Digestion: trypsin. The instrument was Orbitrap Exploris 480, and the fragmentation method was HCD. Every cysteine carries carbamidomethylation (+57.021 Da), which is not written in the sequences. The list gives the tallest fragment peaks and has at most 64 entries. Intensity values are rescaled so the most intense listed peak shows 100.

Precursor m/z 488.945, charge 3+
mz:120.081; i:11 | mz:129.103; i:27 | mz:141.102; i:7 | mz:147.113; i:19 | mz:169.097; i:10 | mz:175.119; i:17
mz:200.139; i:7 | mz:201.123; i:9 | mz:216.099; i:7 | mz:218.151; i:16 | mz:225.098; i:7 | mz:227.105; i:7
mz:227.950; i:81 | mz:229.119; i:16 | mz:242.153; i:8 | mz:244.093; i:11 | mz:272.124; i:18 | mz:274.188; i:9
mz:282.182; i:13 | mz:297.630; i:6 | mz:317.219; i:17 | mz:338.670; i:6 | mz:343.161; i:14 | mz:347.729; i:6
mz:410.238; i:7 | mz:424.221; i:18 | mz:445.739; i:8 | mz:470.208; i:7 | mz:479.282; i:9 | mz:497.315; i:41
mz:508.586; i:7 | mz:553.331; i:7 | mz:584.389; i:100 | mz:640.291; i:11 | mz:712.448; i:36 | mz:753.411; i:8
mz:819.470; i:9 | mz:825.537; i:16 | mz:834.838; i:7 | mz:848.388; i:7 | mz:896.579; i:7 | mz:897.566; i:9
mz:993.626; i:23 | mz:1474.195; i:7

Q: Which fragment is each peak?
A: y1 +R 175.12; y5 584.39; y6 +Q 712.45; y7 +I 825.54; y8 +A 896.58; y9 +P 993.63; y9^2 497.32; b2 +LD 229.12; b3 +N 343.16; b6 +EPA 640.29; y3-NH3^2 200.14; a2 201.12; int(PA-CO) 141.10; int(PA) 169.10; int(NE-CO) 216.10; int(EP) 227.11; int(IQ) 242.15; int(NE) 244.09; int(PAI) 282.18; int(PAIQ) 410.24

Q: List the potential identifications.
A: LDNEPAIQPALKR
Match confidence: 99%

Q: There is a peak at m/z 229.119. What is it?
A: The peak at m/z 229.119 is the ion b2, which here means the first 2 residues (LD), charge 1+.